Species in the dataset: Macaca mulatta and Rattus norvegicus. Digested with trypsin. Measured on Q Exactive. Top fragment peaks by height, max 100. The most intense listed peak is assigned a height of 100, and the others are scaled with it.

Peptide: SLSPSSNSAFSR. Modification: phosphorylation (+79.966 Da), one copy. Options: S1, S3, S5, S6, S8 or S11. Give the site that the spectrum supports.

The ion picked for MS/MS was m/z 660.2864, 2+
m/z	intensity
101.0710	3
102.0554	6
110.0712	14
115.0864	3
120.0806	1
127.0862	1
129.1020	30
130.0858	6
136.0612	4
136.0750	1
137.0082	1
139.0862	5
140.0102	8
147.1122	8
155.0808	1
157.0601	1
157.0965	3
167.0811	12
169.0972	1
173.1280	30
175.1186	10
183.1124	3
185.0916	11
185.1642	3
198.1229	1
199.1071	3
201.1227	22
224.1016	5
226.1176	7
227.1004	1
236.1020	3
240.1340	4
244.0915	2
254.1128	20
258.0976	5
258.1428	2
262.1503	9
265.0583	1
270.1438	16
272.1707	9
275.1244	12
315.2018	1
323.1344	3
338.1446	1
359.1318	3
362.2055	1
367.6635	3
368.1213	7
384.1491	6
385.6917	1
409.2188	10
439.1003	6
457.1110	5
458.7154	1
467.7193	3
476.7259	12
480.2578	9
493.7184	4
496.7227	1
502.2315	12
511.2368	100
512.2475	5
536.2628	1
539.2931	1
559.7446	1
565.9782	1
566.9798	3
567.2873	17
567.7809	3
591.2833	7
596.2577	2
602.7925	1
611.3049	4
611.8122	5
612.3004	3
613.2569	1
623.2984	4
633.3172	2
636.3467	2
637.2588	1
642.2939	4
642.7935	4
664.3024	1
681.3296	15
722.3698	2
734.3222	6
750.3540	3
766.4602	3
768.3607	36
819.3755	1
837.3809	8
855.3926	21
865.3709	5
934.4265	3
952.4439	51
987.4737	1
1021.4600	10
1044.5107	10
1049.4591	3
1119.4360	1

Localization to S3 is in line with b(2) at 201.1227 and y(10) at 1119.4360; localization to S1 is not. The ion evidence from y(9) 2+ at 476.7259, y(8) at 855.3926 and y(9) at 952.4439 matches a modified S3 and not a modification on S5. y(7) at 768.3607, y(8) at 855.3926 and y(9) at 952.4439: consistent with S3, not with S6. Site = S3; peptide = SLS(+79.97)PSSNSAFSR.

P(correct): 99%
Interpreted peaks: y(1) at 175.1186, y(2) at 262.1503, y(3) at 409.2188, y(4) at 480.2578, y(5) at 567.2873, y(6) at 681.3296, y(7) at 768.3607, y(8) at 855.3926, y(9) at 952.4439, y(9) 2+ at 476.7259, y(10) at 1119.4360, b(2) at 201.1227, b(3) at 368.1213, y(6)-NH3 at 664.3024, y(7)-H2O at 750.3540, y(8)-H2O at 837.3809, y(9)-H2O at 934.4265, y(9)-H2O 2+ at 467.7193, y(10)-H3PO4 at 1021.4600, y(10)-H3PO4 2+ at 511.2368, y(11)-H3PO4 2+ at 567.7809, b(2)-H2O at 183.1124, b(3)-H3PO4 at 270.1438, a(2) at 173.1280, PS-CO internal at 157.0965, PS-H2O internal at 167.0811, PS internal at 185.0916, S(+79.97)P internal at 265.0583, immonium F at 120.0806